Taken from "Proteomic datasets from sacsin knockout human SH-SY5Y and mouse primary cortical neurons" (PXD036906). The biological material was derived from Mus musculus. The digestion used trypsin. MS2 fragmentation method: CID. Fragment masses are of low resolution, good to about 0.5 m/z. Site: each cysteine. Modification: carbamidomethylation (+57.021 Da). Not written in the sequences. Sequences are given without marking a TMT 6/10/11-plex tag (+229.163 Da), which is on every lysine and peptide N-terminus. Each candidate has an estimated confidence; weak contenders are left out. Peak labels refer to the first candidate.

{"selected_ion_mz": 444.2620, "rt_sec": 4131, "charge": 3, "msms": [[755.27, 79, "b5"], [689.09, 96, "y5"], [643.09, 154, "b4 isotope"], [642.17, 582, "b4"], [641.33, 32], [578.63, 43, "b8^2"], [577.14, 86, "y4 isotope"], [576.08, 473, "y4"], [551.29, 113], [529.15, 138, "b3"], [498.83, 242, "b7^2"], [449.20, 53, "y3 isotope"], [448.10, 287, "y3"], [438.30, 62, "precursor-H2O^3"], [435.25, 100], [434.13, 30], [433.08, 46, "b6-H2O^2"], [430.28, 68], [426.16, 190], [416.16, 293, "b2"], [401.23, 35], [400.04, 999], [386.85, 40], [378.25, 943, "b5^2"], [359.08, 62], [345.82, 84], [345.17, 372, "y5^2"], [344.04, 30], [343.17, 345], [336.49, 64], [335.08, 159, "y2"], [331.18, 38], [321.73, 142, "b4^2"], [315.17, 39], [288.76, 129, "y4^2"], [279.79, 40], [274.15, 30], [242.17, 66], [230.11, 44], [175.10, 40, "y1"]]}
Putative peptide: GELLLQLCR, 0.99
Mods: only the fixed ones | Monoisotopic mass: 1329.7641 Da | Error: +0.0 ppm | Matched intensity: 64% | Backbone bonds with an ion: 7 of 8 | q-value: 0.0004 | Protein match: N-alpha-acetyltransferase 15, NatA auxiliary subunit (Naa15, Q80UM3) | Location: 231-239 | Observed mass: 1329.764 Da | Stretches of unproven order: G1-E2